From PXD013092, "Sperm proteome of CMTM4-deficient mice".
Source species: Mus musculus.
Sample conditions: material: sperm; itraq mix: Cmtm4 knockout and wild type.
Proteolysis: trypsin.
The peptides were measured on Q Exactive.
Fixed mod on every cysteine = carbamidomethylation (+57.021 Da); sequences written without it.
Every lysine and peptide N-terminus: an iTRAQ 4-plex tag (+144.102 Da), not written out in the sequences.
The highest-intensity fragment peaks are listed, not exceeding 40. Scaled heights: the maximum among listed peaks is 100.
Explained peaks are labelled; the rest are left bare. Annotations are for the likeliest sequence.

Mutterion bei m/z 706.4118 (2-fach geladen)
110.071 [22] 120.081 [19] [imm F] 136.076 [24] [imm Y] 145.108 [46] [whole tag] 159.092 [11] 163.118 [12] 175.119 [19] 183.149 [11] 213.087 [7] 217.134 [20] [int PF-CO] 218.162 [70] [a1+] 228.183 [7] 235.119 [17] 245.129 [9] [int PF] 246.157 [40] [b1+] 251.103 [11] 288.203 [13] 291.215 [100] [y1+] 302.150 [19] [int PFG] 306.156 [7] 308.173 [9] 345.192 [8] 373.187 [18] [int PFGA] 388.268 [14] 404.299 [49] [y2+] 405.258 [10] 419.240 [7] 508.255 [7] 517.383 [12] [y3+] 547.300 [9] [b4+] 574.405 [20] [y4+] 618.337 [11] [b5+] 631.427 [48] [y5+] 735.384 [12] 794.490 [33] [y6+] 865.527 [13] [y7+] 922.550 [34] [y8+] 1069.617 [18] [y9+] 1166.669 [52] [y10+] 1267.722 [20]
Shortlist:
- TPFGAYGGLLK, probability 99%
Modifications: only the fixed ones
Formula: C62[13C]6H106N14[15N]2O16
Error: -1.7 ppm
Explained intensity: 75%
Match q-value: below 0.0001
Protein match: 3-ketoacyl-CoA thiolase, mitochondrial (Acaa2, Q8BWT1)
Taxon: Mus musculus
Precursor neutral mass: 1410.809 Da